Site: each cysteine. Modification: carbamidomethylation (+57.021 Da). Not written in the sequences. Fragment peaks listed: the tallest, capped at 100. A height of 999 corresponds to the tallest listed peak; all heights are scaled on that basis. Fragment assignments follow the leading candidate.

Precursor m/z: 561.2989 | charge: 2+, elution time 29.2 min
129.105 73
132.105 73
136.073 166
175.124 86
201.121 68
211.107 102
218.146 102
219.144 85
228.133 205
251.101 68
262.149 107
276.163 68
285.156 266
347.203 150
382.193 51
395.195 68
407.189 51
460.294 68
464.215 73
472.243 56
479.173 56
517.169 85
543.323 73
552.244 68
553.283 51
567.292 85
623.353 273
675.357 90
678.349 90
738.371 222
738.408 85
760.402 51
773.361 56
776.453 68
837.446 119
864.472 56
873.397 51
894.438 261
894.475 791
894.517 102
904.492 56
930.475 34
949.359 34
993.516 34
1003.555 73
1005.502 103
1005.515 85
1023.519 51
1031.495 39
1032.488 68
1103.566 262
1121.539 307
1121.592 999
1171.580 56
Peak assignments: y2 (276.163), y3 (347.203), y4 (460.294), y5 (623.353), y6 (738.371), y7 (837.446), y8 (894.475), b2 (228.133), b3 (285.156), y9-NH3 (1005.502), b2-NH3 (211.107), b9-NH3 (930.475), precursor (1121.592), Y immonium (136.073)
Interpretation: VQGVDYLATR, firm, 99%
PTMs: none
Elemental formula: C49H80N14O16
Monoisotopic mass: 1120.5877 Da
Share of listed intensity explained: 52%
Source protein: Inter alpha-trypsin inhibitor, heavy chain 4 (Itih4, A6X935)
Protein positions: 911-920
Residues the ladder does not order: V1-Q2, T9-R10

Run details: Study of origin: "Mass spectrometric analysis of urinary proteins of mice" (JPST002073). Origin (species): Mus musculus. The protease used was trypsin. These spectra were measured on TripleTOF 5600.